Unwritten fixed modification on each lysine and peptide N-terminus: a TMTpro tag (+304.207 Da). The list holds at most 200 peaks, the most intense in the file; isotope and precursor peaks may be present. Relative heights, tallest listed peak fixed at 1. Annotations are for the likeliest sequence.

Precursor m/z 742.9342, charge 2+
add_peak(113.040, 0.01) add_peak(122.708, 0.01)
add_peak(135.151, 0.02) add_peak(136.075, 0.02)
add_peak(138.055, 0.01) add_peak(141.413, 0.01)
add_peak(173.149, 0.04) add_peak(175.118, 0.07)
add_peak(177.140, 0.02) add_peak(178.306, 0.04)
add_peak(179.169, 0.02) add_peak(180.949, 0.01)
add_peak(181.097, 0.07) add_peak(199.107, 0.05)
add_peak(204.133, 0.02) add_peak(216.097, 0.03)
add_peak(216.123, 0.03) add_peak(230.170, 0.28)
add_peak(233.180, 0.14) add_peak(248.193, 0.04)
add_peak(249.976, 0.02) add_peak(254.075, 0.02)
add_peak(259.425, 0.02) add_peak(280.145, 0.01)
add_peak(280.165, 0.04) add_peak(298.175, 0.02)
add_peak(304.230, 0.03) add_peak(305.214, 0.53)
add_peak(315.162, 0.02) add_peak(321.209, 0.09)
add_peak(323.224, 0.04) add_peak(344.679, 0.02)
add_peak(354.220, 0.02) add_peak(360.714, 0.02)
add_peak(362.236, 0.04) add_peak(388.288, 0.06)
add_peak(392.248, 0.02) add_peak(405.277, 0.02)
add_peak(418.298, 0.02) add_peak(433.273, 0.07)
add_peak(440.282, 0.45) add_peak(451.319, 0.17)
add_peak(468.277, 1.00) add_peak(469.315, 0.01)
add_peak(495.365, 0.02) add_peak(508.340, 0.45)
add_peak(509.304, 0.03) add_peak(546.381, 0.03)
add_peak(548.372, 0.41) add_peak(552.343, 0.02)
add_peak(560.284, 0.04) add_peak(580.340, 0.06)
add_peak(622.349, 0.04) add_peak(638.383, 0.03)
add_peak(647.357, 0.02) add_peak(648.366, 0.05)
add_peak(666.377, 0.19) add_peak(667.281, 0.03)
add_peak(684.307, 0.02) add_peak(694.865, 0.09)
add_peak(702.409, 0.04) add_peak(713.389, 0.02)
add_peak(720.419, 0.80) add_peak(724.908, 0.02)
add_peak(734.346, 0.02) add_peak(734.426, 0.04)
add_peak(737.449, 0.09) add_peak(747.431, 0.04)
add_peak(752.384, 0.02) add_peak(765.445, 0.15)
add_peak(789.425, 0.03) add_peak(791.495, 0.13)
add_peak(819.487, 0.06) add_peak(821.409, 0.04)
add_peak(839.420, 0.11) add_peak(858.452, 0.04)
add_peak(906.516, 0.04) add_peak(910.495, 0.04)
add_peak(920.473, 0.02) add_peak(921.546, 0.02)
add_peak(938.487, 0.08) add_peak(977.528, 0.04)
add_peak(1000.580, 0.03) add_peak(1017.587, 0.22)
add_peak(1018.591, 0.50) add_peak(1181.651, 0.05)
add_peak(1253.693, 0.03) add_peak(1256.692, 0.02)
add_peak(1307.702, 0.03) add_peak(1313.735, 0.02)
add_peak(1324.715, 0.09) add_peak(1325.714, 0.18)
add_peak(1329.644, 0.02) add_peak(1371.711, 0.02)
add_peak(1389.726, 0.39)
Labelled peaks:
451.32: y1
508.34: y2
720.42: y4
360.71: y4^2+
819.49: y5
1017.59: y7
468.28: b1
666.38: b3
765.45: b4
977.53: b6
702.41: y4-H2O
648.37: b3-H2O
747.43: b4-H2O
440.28: a1
638.38: a3
737.45: a4
181.10: internal-PT-H2O
199.11: internal-PT
280.17: internal-PTV-H2O
298.18: internal-PTV
136.08: Y immonium
305.21: cleaved tag
135.15: tag reporter
Candidate sequences:
1. YPTVPDGK, 98%
Mods: only the fixed ones; Elemental formula: C56[13C]14H111N11[15N]4O19; Calculated monoisotopic mass: 1483.8532 Da; Precursor error: +0.5 ppm; Matched intensity: 52%; Order not fixed by the main ion series: P2-T3, P5-D6

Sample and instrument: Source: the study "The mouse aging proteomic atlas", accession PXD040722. The sample comes from Mus musculus. Recorded for this sample: strain: C57BL/6J; genotype: wild type; mixed in run: ages 6, 15, 24 and 30 months. Proteolytic enzyme: trypsin. Acquisition instrument: Orbitrap Fusion Lumos.